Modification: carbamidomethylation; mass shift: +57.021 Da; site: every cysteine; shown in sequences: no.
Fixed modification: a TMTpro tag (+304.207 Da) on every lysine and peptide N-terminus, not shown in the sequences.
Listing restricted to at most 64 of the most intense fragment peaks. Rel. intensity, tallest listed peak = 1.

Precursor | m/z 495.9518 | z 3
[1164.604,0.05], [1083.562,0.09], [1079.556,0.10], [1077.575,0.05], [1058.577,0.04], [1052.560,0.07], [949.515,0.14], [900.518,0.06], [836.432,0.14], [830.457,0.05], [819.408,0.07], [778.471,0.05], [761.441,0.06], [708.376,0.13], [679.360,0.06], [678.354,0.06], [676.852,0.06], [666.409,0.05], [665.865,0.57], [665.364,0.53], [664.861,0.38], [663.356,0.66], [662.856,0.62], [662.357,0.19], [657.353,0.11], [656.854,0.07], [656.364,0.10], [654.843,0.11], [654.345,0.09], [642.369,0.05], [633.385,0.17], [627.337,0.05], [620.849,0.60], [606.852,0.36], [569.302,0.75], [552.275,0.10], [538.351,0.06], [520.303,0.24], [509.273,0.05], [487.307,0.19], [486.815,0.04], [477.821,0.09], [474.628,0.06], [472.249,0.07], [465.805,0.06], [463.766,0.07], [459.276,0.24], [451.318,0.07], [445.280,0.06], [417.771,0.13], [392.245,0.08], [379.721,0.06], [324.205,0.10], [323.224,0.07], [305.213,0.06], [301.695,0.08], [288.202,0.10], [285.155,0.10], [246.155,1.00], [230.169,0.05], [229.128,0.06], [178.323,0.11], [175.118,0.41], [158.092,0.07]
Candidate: SQLQRPPEAR, probability 99%
Modifications: only the fixed ones
Chemical formula: C57[13C]7H109N19[15N]2O19
Mass error: -3.3 ppm
Explained intensity: 44%
Cleavages seen: 8 of 9
Taxon: Homo sapiens
Observed mass: 1484.834 Da
Residues whose order the peaks leave open: P7-E8
Peak labels:
* 246.16 = y(2)
* 569.30 = y(5)
* 620.85 = b(8)++
* 175.12 = y(1)
* 520.30 = b(2)
* 459.28 = b(5)++
* 633.39 = b(3)
* 836.43 = y(7)-NH3
* 949.52 = y(8)-NH3
* 708.38 = y(6)-NH3
* 552.28 = y(5)-NH3
* 285.16 = y(5)++
* 656.36 = b(9)++
* 392.25 = b(1)
* 472.25 = y(4)
* 158.09 = y(1)-NH3
* 229.13 = y(2)-NH3
* 761.44 = b(4)
* 900.52 = b(5)-NH3
* 305.21 = cleaved tag
* 1077.58 = y(9)-NH3

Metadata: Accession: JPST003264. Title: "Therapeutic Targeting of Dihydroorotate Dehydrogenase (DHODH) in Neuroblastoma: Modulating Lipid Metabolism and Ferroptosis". Organism: Homo sapiens. Sample details: strain: SK-N-BE(2)C; material: cells; medium: DMEM with 10% fetal bovine serum; mixed conditions: Regorafenib vs DMSO vehicle, DHODH shRNA knockdown vs LacZ control; fraction: fraction 7. Protease: trypsin. The measurements used Orbitrap Fusion Lumos as the mass spectrometer and HCD for fragmentation.